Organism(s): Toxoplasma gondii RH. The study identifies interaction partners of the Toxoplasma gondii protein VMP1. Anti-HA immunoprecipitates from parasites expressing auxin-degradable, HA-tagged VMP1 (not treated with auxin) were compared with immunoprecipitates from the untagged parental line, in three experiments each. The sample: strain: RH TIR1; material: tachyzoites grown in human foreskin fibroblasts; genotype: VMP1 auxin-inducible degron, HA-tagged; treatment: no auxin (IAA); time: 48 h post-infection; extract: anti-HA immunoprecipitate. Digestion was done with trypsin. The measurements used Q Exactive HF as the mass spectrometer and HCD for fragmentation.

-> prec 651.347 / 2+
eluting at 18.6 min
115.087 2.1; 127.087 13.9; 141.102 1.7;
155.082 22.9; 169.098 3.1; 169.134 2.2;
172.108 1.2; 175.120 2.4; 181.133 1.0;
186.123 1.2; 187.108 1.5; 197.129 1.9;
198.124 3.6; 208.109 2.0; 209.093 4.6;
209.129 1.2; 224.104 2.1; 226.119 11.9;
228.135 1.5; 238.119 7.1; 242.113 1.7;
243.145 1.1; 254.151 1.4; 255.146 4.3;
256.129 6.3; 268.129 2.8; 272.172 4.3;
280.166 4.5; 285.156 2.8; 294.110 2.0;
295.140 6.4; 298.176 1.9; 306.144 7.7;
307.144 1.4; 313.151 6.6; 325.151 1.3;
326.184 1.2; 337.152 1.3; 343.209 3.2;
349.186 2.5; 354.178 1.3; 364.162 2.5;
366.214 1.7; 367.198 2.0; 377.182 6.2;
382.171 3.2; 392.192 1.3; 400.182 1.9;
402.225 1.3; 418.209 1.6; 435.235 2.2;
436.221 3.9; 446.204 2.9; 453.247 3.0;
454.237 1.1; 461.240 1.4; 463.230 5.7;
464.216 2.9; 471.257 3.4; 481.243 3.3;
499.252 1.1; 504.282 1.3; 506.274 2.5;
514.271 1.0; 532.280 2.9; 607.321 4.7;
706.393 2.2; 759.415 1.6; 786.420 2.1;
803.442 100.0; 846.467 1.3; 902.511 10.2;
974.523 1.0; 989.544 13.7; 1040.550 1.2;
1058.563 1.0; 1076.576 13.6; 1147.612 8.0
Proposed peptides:
  GPASSVPVTYAPR: 0.99
Explained intensity: 78% | Cleavages seen: 11 of 12 | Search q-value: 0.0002 | Precursor neutral mass: 1300.679 Da | Order not shown by the fragments: G1-P2
Annotated peaks: [(175.12, "y1"), (272.17, "y2"), (343.21, "y3"), (506.27, "y4"), (607.32, "y5"), (706.39, "y6"), (803.44, "y7"), (402.23, "y7++"), (902.51, "y8"), (989.54, "y9"), (1076.58, "y10"), (1147.61, "y11"), (155.08, "b2"), (226.12, "b3"), (313.15, "b4"), (400.18, "b5"), (499.25, "b6"), (255.15, "y2-NH3"), (326.18, "y3-NH3"), (786.42, "y7-NH3"), (1058.56, "y10-H2O"), (208.11, "b3-H2O"), (295.14, "b4-H2O"), (382.17, "b5-H2O"), (481.24, "b6-H2O"), (127.09, "a2"), (198.12, "a3"), (285.16, "a4"), (471.26, "a6"), (141.10, "int PA-CO"), (169.10, "int PA"), (169.13, "int VP-CO"), (187.11, "int SV"), (197.13, "int VP"), (238.12, "int PAS-H2O"), (256.13, "int PAS"), (280.17, "int PVT-H2O"), (298.18, "int PVT"), (461.24, "int PVTY"), (532.28, "int PVTYA")]